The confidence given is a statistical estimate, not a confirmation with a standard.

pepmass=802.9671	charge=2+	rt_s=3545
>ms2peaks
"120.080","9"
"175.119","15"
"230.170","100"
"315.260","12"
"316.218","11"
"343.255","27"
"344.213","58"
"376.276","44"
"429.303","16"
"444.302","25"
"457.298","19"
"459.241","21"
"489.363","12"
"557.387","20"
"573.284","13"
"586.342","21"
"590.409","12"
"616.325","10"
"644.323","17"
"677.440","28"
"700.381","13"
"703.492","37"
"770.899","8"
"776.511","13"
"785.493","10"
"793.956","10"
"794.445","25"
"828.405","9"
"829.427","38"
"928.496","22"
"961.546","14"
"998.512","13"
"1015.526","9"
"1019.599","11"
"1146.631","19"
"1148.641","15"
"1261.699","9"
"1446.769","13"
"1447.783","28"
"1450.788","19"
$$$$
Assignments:
376.276 y1 +K(+229.16)
489.363 y2 +L
590.409 y3 +T
677.440 y4 +S
776.511 y5 +V
1019.599 y7 +NE
1148.641 y8 +E
344.213 b1 +(+229.16)-N
457.298 b2 +I
586.342 b3 +E
700.381 b4 +N
829.427 b5 +E
928.496 b6 +V
1015.526 b7 +S
998.512 b7-NH3
316.218 a1
429.303 a2
793.956 precursor-H2O++
230.170 cleaved tag
Call: (+229.16)-NIENEVSTLK(+229.16)
Confidence: 99%
Runners-up: none
Formula: C64[13C]8H123N15[15N]2O23
Precursor error: +0.6 ppm
Matched intensity: 56%
Protein: Rho-associated protein kinase 1 (Rock1, P70335)
Precursor neutral mass: 1603.920 Da
Order not fixed by the main ion series: none

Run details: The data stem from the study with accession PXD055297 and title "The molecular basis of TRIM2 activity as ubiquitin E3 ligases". Species listed for the study: Homo sapiens and Mus musculus. Experimental condition: method: TMT isobaric labelling, high pH reversed-phase fractionation, nanoLC-MS/MS DDA; fraction: fraction 10. Digestion protease: trypsin. The fragments were produced by HCD.